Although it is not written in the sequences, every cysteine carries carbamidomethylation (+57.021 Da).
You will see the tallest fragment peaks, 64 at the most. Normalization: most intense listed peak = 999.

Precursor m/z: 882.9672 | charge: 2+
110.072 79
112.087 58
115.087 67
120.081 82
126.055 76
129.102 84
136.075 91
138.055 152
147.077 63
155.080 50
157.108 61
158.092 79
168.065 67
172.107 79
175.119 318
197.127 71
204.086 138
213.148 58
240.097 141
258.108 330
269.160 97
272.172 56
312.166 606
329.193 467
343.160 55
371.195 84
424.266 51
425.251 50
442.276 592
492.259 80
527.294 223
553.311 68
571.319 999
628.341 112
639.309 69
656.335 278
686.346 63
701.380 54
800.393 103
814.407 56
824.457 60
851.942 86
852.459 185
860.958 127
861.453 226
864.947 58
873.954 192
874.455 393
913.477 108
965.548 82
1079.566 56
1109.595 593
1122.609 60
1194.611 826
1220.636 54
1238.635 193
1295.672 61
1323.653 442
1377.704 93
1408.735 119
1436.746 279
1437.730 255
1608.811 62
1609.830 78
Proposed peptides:
1) (fo)-TQLREPVLNDELPGR, probability 90%
Precursor error: +1.8 ppm
Matched intensity: 78%
Cleavages seen: 11 of 14
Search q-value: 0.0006
Precursor neutral mass: 1763.920 Da
Stretches of unproven order: T1-Q2, P6-V7, P13-G14
Identified fragments: 112.087 is R-NH3 immonium | 155.080 is internal-PG | 157.108 is y1-H2O | 158.092 is y1-NH3 | 175.119 is y1 | 197.127 is internal-PV | 240.097 is b2-H2O | 258.108 is b2 | 312.166 is y3-NH3 | 329.193 is y3 | 343.160 is internal-LND | 371.195 is b3 | 424.266 is y4-H2O | 425.251 is y4-NH3 | 442.276 is y4 | 527.294 is b4 | 553.311 is y5-H2O | 571.319 is y5 | 628.341 is a5 | 639.309 is b5-NH3 | 656.335 is b5 | 686.346 is y6 | 800.393 is y7 | 824.457 is a7 | 852.459 is b7 | 873.954 is precursor-H2O++ | 874.455 is precursor-NH3++ | 913.477 is y8 | 965.548 is b8 | 1109.595 is y10 | 1194.611 is b10 | 1220.636 is y11-H2O | 1238.635 is y11 | 1323.653 is b11 | 1377.704 is y12-NH3 | 1408.735 is a12 | 1436.746 is b12

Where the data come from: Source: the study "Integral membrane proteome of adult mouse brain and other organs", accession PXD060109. The sample derives from Mus musculus. Sample details: genotype: wild type; material: kidney; extract: integral membrane fraction (carbonate-extracted); time: adult. Digestion of the proteins employed trypsin.